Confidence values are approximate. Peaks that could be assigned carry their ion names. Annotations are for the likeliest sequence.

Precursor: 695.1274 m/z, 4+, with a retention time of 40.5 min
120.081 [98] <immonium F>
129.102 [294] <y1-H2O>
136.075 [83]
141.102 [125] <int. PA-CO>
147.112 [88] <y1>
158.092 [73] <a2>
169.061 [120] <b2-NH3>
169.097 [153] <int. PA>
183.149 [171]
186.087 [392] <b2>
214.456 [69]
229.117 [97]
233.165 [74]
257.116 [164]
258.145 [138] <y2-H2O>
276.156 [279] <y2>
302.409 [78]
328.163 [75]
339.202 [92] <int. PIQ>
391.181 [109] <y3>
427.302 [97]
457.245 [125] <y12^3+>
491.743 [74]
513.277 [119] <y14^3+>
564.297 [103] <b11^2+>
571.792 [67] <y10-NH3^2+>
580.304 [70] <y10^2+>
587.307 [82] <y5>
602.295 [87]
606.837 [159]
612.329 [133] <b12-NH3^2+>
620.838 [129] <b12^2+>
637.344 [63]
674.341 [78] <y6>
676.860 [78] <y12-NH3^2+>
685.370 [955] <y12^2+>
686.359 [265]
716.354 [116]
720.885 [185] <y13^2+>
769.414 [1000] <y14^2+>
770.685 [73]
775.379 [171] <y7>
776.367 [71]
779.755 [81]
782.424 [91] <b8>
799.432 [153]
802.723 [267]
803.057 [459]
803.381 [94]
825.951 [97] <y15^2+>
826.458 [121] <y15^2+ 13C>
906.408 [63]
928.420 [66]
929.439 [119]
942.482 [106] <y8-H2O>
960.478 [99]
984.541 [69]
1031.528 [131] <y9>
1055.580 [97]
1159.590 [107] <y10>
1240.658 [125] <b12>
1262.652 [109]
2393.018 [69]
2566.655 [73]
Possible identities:
1. ANAGKPKDPTFIPAPIQAK[+57.0215]TSPVDEK, probability 75%
2. something else, probability 25%
Measured neutral mass: 2776.480 Da

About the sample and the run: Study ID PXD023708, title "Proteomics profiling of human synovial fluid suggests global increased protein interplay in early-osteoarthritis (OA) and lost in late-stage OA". Species: Homo sapiens. The sample: material: synovial fluid; clinical group: knee osteoarthritis. The digestion used trypsin. Tandem mass spectra were obtained on Q Exactive HF-X by means of HCD fragmentation.